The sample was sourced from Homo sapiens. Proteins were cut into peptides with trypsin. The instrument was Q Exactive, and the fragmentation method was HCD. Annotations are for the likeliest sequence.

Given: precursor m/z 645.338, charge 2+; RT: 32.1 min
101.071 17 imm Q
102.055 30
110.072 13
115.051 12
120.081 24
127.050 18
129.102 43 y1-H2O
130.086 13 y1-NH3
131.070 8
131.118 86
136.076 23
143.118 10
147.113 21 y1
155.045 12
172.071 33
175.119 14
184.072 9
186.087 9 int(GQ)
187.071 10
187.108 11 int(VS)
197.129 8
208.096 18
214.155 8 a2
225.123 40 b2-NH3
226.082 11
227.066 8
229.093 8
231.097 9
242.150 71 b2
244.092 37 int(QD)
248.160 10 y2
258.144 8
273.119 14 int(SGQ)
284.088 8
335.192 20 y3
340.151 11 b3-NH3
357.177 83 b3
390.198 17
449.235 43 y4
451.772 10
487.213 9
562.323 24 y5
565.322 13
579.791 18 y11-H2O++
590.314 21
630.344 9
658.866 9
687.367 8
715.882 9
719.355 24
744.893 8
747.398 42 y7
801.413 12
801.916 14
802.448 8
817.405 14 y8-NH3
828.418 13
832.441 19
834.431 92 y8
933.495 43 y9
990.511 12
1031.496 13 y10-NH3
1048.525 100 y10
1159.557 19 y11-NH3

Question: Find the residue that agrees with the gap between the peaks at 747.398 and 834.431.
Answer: A residue mass of 87.032, that of serine (S), matches the observed gap of 87.033.

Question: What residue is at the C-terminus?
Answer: K, that is, lysine.

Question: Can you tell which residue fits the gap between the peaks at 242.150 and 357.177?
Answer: With a residue mass of 115.027, aspartate (D) matches the gap of 115.027.

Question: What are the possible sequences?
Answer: LQDVSGQLNSTK, probability 99%
Looks chimeric with: GNEGTLESINEK/2 at m/z 645.81, with 172.07 b2 | 390.20 y3 | 590.31 y5 | 719.36 y6 | 832.44 y7 | 990.51 y9